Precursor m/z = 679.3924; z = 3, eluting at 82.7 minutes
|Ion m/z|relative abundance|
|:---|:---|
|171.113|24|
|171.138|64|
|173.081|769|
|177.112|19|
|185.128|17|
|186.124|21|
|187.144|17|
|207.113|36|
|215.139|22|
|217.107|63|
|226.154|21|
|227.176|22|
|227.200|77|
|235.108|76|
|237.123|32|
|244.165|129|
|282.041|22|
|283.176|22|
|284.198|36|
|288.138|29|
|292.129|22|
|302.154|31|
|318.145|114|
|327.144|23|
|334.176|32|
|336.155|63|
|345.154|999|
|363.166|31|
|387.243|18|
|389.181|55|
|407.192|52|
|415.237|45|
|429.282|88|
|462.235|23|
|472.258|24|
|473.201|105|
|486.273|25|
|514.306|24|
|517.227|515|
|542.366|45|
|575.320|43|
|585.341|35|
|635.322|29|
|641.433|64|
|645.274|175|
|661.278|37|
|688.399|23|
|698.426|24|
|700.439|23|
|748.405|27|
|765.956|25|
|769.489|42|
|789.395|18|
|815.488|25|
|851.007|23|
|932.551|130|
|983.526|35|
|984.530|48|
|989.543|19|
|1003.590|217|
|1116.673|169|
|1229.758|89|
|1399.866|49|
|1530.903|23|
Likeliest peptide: ATYAVMGLLIAYQVLK(cam)PK (85%)
Modifications: carbamidomethylation on K16 | Formula: C96H158N22O24S | Monoisotopic mass: 2035.1540 Da | Precursor mass error: +0.7 ppm | Intensity explained: 32% | Bond coverage: 13 of 17 | Protein match: Neb-cGP, isoform A (Neb-cGP, Q9W2U8) | Protein positions: 29-46 | Protein's organism: Drosophila melanogaster | Measured neutral mass: 2035.155 Da | Residues whose order the peaks leave open: A1-Y3, G7-L8, P17-K18
Peak assignments:
- 226.154: y2-H2O
- 244.165: y2
- 284.198: internal GLL
- 288.138: internal VMG
- 302.154: internal AVM
- 318.145: b3-H2O
- 334.176: internal YAV
- 336.155: b3
- 363.166: internal AYQ
- 389.181: b4-H2O
- 407.192: b4
- 415.237: internal MGLL
- 429.282: y3
- 462.235: internal AYQV
- 542.366: y4
- 641.433: y5
- 700.439: y12²⁺
- 765.956: y13²⁺
- 769.489: y6
- 789.395: b8-H2O
- 815.488: y14²⁺
- 851.007: y15²⁺
- 932.551: y7
- 1003.590: y8
- 1116.673: y9
- 1229.758: y10
- 1399.866: y12
- 1530.903: y13

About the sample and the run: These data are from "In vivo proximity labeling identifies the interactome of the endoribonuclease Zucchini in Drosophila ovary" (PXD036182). Taxon: Drosophila melanogaster. The peptides come from proteins digested with trypsin. Setup: Orbitrap Eclipse, HCD.